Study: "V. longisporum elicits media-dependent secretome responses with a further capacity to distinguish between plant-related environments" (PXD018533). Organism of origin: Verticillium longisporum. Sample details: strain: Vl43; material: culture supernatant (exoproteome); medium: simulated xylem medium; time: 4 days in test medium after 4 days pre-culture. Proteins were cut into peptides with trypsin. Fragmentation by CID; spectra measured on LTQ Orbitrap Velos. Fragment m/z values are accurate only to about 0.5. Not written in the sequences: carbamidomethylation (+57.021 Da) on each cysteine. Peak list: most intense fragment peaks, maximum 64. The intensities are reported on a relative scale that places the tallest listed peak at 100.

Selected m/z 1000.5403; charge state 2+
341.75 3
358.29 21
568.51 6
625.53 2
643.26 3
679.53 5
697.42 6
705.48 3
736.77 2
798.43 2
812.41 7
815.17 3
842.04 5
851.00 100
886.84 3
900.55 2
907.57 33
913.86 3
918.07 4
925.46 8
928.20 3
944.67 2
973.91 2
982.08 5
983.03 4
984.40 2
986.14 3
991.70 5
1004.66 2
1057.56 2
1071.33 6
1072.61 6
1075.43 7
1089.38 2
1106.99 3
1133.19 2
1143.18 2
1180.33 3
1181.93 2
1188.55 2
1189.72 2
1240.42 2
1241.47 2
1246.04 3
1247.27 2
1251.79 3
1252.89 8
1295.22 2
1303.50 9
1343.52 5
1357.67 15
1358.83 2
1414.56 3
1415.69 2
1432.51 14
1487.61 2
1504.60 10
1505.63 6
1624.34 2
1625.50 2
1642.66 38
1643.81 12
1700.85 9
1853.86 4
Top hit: SVLPVFGDLFLDEPIPNK (99%)
PTMs: none | Molecular formula: C95H146N20O27 | Precursor error: -0.3 ppm | Cleavages seen: 11 of 17 | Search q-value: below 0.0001
Peak labels:
| m/z | ion |
|---|---|
| 358.29 | y(3) |
| 568.51 | y(5) |
| 643.26 | b(6) |
| 697.42 | y(6) |
| 812.41 | y(7) |
| 851.00 | y(15)^2 |
| 907.57 | y(16)^2 |
| 925.46 | y(8) |
| 991.70 | precursor-H2O^2 |
| 1057.56 | b(10)-H2O |
| 1072.61 | y(9) |
| 1075.43 | b(10) |
| 1188.55 | b(11) |
| 1189.72 | b(11) 13C |
| 1303.50 | b(12) |
| 1357.67 | y(12) |
| 1358.83 | y(12) 13C |
| 1414.56 | b(13)-H2O |
| 1415.69 | b(13)-H2O 13C |
| 1432.51 | b(13) |
| 1504.60 | y(13) |
| 1505.63 | y(13) 13C |
| 1642.66 | b(15) |
| 1643.81 | b(15) 13C |
| 1700.85 | y(15) |
| 1853.86 | b(17) |